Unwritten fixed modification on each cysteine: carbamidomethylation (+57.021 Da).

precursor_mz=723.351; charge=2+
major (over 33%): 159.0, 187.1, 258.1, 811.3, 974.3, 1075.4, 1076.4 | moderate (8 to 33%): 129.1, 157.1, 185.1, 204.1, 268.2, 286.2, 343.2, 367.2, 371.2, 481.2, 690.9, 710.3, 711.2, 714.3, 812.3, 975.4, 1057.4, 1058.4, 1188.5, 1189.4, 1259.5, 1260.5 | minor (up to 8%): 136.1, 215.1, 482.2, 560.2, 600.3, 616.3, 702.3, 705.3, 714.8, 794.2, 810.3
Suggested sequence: SVAITYTNNDYGK
Confidence: confident
Runners-up: nothing close
Elemental formula: C63H96N16O23; Cleavages seen: 9 of 12; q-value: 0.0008; Measured neutral mass: 1444.687 Da; Residues whose order the peaks leave open: S1-V2, G12-K13
Identified fragments:
- 129.1: y1-18
- 136.1: Y immonium
- 159.0: a2
- 187.1: b2
- 204.1: y2
- 258.1: b3
- 343.2: a4
- 367.2: y3
- 371.2: b4
- 482.2: y4
- 710.3: y6
- 714.3: precursor-18^2+
- 794.2: y7-17
- 811.3: y7
- 812.3: y7 13C
- 974.3: y8
- 975.4: y8 13C
- 1057.4: y9-18
- 1075.4: y9
- 1076.4: y9 13C
- 1188.5: y10
- 1189.4: y10 13C
- 1259.5: y11
- 1260.5: y11 13C

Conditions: Conditions of this sample: organism: marine plankton community; material: filtered near-surface seawater particles. Peptides were generated by digestion with trypsin. Instrument: Orbitrap Fusion. Low-resolution MS/MS; allow 0.5 m/z on fragment masses.